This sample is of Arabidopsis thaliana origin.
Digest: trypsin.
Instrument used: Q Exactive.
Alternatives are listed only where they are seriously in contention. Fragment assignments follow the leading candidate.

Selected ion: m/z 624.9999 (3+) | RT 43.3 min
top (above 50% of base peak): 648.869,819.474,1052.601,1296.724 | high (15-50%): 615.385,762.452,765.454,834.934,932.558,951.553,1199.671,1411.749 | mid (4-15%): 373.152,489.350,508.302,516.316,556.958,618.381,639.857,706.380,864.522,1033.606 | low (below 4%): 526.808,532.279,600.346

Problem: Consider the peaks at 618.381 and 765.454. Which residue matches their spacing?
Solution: The spacing comes out at 147.073. That corresponds to phenylalanine (F), residue mass 147.068.

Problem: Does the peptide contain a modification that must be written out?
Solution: No.

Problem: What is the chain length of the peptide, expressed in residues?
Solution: A total of 16 residues.

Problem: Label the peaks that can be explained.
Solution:
  618.381 y5
  765.454 y6 +F
  864.522 y7 +V
  951.553 y8 +S
  1052.601 y9 +T
  526.808 y9^2
  1199.671 y10 +F
  1296.724 y11 +P
  648.869 y11^2
  1411.749 y12 +D
  706.380 y12^2
  639.857 y11-H2O^2
  834.934 y14-H2O^2
  532.279 internal PFTSV

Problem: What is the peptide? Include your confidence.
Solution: SVQFDPFTSVFETLKK
Est. probability: 99%
Other contenders: nothing close
Looks chimeric with: ESTLGFVDLLR (2+, m/z 625.35): y4 516.316, y5 615.385, y6 762.452, y7 819.474, y8 932.558, y9 1033.606